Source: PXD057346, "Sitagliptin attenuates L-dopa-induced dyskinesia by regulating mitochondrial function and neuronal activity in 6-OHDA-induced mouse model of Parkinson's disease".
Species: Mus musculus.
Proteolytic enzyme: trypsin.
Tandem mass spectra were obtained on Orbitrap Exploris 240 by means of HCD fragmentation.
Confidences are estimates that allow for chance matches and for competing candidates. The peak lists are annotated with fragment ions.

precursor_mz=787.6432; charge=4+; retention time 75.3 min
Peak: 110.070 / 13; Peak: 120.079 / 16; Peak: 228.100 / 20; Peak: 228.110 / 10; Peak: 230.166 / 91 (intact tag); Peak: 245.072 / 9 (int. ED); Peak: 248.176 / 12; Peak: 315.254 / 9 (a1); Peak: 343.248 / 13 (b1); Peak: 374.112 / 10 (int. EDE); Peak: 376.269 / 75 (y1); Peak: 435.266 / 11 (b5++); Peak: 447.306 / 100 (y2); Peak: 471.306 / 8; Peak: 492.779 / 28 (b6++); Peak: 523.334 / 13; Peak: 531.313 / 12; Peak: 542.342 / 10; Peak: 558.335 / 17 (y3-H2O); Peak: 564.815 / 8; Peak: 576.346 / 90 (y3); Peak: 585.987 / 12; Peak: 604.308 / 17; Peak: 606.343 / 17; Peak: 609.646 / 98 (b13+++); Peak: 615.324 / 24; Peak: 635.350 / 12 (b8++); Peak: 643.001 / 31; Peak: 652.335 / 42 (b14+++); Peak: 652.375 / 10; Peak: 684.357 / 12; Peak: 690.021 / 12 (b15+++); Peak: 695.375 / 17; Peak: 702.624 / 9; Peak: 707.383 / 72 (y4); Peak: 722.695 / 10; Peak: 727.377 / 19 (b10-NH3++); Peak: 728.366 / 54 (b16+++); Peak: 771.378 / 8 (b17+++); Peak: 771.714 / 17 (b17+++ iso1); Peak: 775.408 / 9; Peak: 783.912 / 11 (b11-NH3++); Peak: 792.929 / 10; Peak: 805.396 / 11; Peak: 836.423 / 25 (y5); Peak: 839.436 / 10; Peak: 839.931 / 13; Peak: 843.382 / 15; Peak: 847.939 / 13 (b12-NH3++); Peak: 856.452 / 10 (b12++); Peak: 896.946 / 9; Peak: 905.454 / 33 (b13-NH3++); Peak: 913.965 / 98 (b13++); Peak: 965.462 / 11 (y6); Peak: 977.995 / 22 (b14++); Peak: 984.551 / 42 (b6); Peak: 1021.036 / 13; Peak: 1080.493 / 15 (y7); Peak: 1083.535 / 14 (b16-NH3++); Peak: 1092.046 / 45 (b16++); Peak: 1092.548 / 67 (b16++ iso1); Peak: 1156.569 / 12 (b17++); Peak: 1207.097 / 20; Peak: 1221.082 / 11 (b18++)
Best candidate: (tmt)-LRQLEDERNSLQDQLDEEMEAK(tmt) (firm, 99%)
PTMs: a TMT 6/10/11-plex tag on the N-terminus and a TMT 6/10/11-plex tag on K22 | Backbone bonds with an ion: 14 of 21 | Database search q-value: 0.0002 | Species: Mus musculus